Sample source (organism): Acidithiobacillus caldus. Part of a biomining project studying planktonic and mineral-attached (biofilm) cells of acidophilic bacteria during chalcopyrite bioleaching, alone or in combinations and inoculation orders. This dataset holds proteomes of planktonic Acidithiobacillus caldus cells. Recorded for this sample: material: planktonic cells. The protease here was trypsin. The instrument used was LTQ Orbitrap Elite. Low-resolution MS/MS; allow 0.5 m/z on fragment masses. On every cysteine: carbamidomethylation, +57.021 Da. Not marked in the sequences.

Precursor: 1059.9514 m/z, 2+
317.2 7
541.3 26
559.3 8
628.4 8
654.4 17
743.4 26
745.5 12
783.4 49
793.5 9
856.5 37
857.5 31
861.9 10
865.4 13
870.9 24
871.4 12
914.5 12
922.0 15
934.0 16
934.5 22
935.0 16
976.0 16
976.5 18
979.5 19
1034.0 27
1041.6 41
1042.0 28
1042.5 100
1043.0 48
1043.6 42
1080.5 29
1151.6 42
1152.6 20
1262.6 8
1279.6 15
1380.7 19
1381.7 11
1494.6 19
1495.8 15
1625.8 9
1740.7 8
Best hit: FESNFNTQATNRNTDGSTD
Match probability: 99%
Modified residues: none | Calculated monoisotopic mass: 2117.8886 Da | Precursor error: -0.2 ppm | Matched intensity: 29% | Protein: Lysozyme C (LYZ, P00698) | Protein positions: 52-70 | Precursor neutral mass: 2117.888 Da | Cleavage: one end was not made by the enzyme
Ions assigned: 1151.6: y(11), 1080.5: y(10), 870.9: b(15)++, 1152.6: y(11) iso1, 1380.7: y(13), 1494.6: y(14), 979.5: y(9), 1495.8: y(14) iso1, 922.0: y(17)++, 1279.6: y(12), 865.4: y(8), 1381.7: y(13) iso1, 1625.8: b(14), 1262.6: y(12)-NH3, 1740.7: b(15)